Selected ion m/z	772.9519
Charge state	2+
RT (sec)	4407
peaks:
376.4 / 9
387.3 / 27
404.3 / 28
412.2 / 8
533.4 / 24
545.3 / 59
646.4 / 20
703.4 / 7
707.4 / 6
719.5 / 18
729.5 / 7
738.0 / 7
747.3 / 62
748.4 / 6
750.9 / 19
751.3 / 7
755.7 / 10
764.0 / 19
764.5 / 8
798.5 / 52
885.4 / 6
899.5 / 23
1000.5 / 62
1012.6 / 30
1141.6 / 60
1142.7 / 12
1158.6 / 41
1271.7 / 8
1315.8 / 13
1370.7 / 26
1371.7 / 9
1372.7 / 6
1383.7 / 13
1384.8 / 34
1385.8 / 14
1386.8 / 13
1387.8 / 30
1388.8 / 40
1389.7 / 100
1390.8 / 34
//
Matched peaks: [(387.3, "y(3)"), (798.5, "y(8)"), (899.5, "y(9)"), (1012.6, "y(10)"), (1141.6, "y(11)"), (404.3, "b(1)"), (533.4, "b(2)"), (646.4, "b(3)"), (747.3, "b(4)"), (1158.6, "b(9)"), (1271.7, "b(10)"), (1370.7, "b(11)"), (729.5, "b(4)-H2O"), (376.4, "a(1)"), (719.5, "a(4)"), (764.0, "precursor-H2O 2+"), (748.4, "b(4) 13C"), (1142.7, "y(11) 13C"), (1371.7, "b(11) 13C")]
Peptide: [+304.2071]-VELTPGAADLVR, probability 99%
Mods: a TMTpro tag on the N-terminus
Chemical formula: C62[13C]7H118N16[15N]2O21
Bond coverage: 7 of 11
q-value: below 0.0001
From protein: UDP-glucose 4-epimerase (KY5_0767, A0A291Q2S5)
Protein positions: 14-25
Taxon: Streptomyces formicae
Observed mass: 1543.889 Da
Order not shown by the fragments: P5-D9

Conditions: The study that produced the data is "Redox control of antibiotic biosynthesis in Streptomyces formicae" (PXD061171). Sample: Streptomyces formicae. Recorded for this sample: material: whole-cell biomass; medium: SFM agar; time: 5 days growth. Proteolytic enzyme: trypsin. Run on Orbitrap Eclipse, fragmented with CID. MS2 resolution: low (0.5 m/z tolerance).